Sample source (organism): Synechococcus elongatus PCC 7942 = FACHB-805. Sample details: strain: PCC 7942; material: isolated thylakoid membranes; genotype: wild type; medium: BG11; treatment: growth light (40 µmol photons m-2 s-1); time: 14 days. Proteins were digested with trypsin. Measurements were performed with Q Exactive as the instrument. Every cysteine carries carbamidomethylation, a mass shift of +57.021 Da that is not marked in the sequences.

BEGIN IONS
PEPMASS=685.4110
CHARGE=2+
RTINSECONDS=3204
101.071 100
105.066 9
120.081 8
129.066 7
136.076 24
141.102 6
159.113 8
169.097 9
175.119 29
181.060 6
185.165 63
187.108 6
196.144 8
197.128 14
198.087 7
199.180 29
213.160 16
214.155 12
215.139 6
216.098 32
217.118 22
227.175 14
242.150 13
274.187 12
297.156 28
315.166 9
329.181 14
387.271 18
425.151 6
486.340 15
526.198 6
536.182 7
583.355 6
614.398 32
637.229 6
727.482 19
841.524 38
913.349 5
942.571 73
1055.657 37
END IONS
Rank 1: VSQLTNLQVLVR
Conf.: 99%
Modified residues: none; Calculated mass: 1368.8089 Da; Precursor mass error: -1.1 ppm; Explained intensity: 79%; Bond coverage: 10 of 11; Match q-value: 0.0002; Stretches of unproven order: V1-S2
Explained peaks:
175.119,y1
274.187,y2
387.271,y3
486.340,y4
614.398,y5
727.482,y6
841.524,y7
942.571,y8
1055.657,y9
187.108,b2
315.166,b3
583.355,y10-H2O++
169.097,b2-H2O
297.156,b3-H2O
159.113,a2
185.165,VL-CO internal
197.128,LT-H2O internal
198.087,SQ-H2O internal
213.160,VL internal
214.155,QL-CO internal
215.139,LT internal
216.098,SQ internal
242.150,QL internal
329.181,SQL internal
101.071,imm(Q)